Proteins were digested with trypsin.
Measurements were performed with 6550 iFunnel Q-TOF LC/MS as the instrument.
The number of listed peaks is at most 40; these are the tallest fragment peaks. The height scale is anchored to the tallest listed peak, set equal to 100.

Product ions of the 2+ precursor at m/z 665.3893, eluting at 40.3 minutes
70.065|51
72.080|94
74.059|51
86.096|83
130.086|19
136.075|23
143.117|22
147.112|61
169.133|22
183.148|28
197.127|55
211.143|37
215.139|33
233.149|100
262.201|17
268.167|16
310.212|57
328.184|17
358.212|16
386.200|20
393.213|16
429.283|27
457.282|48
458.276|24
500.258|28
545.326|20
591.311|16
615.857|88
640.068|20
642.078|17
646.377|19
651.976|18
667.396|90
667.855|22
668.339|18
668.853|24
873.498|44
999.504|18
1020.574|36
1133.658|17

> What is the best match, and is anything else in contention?
1. VPLFVQTGEVIK, 99%

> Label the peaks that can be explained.
| m/z | ion |
|---|---|
| 70.065 | immonium P |
| 72.080 | immonium V |
| 74.059 | immonium T |
| 86.096 | immonium L/I |
| 130.086 | y1-NH3 |
| 147.112 | y1 |
| 169.133 | a2 |
| 183.148 | int(PL-CO) |
| 197.127 | b2 |
| 211.143 | int(PL) |
| 310.212 | b3 |
| 358.212 | int(PLF) |
| 386.200 | int(VQTG) |
| 429.283 | a4 |
| 457.282 | b4 |
| 545.326 | y5 |
| 615.857 | y11(2+) |
| 646.377 | y6 |
| 873.498 | y8 |
| 1020.574 | y9 |
| 1133.658 | y10 |

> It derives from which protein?
Elongation factor P (efp, G4T1W5), residues 164 to 175.